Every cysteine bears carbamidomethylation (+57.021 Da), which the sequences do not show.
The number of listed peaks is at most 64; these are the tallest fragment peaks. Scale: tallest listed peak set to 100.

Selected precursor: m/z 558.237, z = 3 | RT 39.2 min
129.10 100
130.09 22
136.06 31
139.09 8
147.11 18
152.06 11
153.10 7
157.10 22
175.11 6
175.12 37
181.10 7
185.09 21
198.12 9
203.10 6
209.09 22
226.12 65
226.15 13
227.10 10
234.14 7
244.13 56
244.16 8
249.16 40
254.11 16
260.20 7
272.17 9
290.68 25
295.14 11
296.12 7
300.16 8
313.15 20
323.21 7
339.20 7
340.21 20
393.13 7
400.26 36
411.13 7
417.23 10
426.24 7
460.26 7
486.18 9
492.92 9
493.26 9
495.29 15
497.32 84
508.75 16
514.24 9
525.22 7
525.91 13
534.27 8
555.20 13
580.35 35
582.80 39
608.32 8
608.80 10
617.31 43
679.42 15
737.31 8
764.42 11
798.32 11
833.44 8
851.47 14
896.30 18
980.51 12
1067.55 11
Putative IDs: {"DKS[Phospho]PSEGDVT[Phospho]PPKR": "98%"}
Modifications: phosphorylation on S3 and phosphorylation on T10
Calculated monoisotopic mass: 1671.6906 Da
Cleavages seen: 6 of 13
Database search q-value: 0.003
Precursor neutral mass: 1671.689 Da
Order not shown by the fragments: D1-K2, P4-D8, V9-T10, P12-K13
What each peak is: y1 175.12, y3 400.26, y4 497.32, y4++ 249.16, b2 244.13, b3 411.13, b8 896.30, y5-H3PO4 580.35, y5-H3PO4++ 290.68, y6-H3PO4 679.42, y6-H3PO4++ 340.21, y8-H3PO4 851.47, y8-H3PO4++ 426.24, y9-H3PO4 980.51, y10-H3PO4 1067.55, y10-H3PO4++ 534.27, y11-H3PO4++ 582.80, b2-H2O 226.12, b2-NH3 227.10, b3-H3PO4 313.15, b8-H3PO4 798.32, int. PS-CO 157.10, int. PS 185.09, int. PK 226.15, int. PPK 323.21, int. PSEGD 486.18

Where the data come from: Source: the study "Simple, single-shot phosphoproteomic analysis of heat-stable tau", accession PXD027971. The study's record names Macaca mulatta and Rattus norvegicus. Proteins were subjected to digestion with trypsin. Acquisition instrument: Q Exactive.